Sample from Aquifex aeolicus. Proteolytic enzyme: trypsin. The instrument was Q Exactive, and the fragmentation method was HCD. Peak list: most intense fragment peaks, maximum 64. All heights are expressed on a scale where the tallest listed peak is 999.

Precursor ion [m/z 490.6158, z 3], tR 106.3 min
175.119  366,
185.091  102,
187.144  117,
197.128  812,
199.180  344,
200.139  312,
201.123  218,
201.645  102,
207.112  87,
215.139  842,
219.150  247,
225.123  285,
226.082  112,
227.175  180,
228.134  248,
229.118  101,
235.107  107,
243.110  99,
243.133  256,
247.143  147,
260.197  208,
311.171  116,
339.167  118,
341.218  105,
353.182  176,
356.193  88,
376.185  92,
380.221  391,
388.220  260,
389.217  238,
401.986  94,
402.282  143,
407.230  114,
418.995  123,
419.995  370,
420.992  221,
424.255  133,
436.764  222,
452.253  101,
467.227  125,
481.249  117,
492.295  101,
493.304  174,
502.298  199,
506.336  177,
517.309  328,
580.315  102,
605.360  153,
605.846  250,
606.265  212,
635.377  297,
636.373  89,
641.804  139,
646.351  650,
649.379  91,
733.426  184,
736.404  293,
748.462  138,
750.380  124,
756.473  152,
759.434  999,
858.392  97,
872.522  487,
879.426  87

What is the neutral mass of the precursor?
1468.826 Da, where the mass equals 3 times (m/z − 1.00728).

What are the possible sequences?
1. ELQNLILEDVKR (confident)

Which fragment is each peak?
- y_6, 759.43
- a_2, 215.14
- y_5, 646.35
- y_7, 872.52
- y_6 2+, 380.22
- y_1, 175.12
- int(LI-CO), 199.18
- y_4, 517.31
- int(NL-CO), 200.14
- b_2-H2O, 225.12
- b_2, 243.13
- y_10-NH3 2+, 605.85
- int(NL), 228.13
- y_7 2+, 436.76
- int(LI), 227.18
- b_3-H2O, 353.18
- y_8 2+, 493.30
- y_3, 402.28
- b_4-H2O, 467.23
- int(NLI), 341.22
- y_3 2+, 201.65
- int(QN), 243.11
- int(LQN), 356.19